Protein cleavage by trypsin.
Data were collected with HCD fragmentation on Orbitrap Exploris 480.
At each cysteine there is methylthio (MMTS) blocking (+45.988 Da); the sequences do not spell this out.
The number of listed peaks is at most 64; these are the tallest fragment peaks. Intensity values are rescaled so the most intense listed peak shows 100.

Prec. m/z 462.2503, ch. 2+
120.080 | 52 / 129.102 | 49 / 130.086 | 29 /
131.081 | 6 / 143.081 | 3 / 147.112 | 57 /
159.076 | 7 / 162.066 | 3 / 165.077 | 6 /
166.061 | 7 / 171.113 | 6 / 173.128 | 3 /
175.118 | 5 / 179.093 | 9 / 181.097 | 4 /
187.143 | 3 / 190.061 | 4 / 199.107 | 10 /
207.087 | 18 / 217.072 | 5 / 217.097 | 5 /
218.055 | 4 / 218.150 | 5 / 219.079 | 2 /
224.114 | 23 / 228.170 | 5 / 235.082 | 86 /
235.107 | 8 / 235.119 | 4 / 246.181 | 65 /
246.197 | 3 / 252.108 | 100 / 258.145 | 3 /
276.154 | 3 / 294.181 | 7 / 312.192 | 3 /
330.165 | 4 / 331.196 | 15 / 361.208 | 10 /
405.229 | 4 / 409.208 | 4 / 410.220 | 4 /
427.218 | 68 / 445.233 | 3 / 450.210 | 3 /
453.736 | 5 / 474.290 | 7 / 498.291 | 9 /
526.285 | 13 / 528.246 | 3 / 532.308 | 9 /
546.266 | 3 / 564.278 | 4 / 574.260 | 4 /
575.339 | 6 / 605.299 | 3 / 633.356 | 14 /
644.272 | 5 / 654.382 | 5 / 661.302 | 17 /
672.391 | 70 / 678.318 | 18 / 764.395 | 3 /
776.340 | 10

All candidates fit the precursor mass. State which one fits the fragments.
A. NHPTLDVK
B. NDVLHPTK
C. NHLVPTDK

A fits best.

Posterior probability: 99%
Fragment annotation: 147.112 y1, 246.181 y2, 361.208 y3, 474.290 y4, 575.339 y5, 672.391 y6, 405.229 y7^2, 252.108 b2, 450.210 b4, 678.318 b6, 129.102 y1-H2O, 130.086 y1-NH3, 228.170 y2-H2O, 654.382 y6-H2O, 235.082 b2-NH3, 217.097 b4-NH3^2, 546.266 b5-NH3, 224.114 a2, 453.736 parent-NH3^2, 171.113 internal PT-CO, 181.097 internal PT-H2O, 199.107 internal PT, 235.119 internal HP, 294.181 internal PTL-H2O, 312.192 internal PTL, 330.165 internal TLD, 427.218 internal PTLD, 526.285 internal PTLDV